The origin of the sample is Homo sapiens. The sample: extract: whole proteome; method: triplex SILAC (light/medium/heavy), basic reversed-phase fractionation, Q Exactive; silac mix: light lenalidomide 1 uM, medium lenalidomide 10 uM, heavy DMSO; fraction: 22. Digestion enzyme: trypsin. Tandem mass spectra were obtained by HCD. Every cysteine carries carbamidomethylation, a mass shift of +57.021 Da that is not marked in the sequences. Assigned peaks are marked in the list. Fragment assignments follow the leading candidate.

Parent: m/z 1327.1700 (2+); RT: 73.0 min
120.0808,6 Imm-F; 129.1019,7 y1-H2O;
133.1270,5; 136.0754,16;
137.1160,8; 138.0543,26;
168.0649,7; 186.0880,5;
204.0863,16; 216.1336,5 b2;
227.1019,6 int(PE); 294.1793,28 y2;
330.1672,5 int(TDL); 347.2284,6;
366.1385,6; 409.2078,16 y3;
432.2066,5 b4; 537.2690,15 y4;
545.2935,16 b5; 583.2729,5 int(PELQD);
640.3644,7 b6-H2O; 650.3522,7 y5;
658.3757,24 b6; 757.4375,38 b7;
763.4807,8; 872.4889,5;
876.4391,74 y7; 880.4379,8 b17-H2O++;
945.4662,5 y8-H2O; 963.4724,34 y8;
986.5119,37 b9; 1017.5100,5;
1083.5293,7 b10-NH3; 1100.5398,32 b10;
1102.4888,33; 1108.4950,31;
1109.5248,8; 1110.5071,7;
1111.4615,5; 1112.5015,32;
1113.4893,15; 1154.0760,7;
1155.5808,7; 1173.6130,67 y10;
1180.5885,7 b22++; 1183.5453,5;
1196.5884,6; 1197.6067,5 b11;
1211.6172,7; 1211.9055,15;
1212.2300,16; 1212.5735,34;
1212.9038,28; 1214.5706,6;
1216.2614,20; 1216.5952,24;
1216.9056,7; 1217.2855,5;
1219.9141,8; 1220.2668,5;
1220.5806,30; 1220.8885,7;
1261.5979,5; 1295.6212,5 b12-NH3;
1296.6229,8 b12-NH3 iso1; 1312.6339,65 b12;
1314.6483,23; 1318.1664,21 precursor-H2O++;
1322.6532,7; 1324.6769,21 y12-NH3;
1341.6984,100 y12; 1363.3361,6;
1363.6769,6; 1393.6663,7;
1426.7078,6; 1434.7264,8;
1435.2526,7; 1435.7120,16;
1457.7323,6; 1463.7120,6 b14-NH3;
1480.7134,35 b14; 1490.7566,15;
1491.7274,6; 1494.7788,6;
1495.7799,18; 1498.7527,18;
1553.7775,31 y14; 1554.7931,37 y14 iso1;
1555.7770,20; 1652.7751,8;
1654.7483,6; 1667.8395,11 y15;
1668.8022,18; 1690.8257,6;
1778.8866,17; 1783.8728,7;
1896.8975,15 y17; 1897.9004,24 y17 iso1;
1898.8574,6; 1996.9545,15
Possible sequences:
- SKTDLLVNDNPDPAPLSPELQDFK, probability 99%
Modifications: none
Formula: C117H185N29O41
Precursor error: -1.1 ppm
Matched intensity: 53%
Protein: Zinc finger transcription factor Trps1 (TRPS1, Q9UHF7)
Organism: Homo sapiens
Measured neutral mass: 2652.325 Da
Order not shown by the fragments: S1-K2, T3-D4, N8-D9, P13-A14, P15-L16, P18-E19, F23-K24